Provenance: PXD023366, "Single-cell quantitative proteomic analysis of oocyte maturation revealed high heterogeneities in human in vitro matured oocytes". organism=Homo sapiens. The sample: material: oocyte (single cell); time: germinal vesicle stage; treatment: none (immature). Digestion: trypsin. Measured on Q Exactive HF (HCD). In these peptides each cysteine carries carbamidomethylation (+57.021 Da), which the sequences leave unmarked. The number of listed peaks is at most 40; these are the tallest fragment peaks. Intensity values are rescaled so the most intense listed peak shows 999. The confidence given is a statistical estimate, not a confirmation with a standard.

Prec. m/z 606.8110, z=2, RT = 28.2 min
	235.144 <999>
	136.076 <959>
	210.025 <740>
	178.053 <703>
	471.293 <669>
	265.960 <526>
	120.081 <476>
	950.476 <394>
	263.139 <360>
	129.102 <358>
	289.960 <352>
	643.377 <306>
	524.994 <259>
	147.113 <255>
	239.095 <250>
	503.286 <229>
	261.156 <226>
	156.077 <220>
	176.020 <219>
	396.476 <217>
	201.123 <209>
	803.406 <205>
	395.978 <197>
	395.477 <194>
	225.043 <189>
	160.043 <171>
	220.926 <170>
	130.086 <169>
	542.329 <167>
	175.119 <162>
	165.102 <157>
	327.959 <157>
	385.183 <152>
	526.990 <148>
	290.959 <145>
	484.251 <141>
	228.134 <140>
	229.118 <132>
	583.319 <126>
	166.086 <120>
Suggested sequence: YVFCTAPINK (99%)
Modifications: only the fixed ones
Calculated mass: 1211.6009 Da
Backbone bonds with an ion: 7 of 9
Protein: ATP-dependent RNA helicase SUPV3L1, mitochondrial (SUPV3L1, Q8IYB8)
Position in protein: 572-581
Neutral mass: 1211.607 Da
Fragment ions:
| m/z | ion |
|---|---|
| 235.144 | a2 |
| 136.076 | Imm-Y |
| 471.293 | y4 |
| 120.081 | Imm-F |
| 950.476 | y8 |
| 263.139 | b2 |
| 129.102 | y1-H2O |
| 643.377 | y6 |
| 147.113 | y1 |
| 261.156 | y2 |
| 803.406 | y7 |
| 130.086 | y1-NH3 |
| 542.329 | y5 |
| 228.134 | int IN |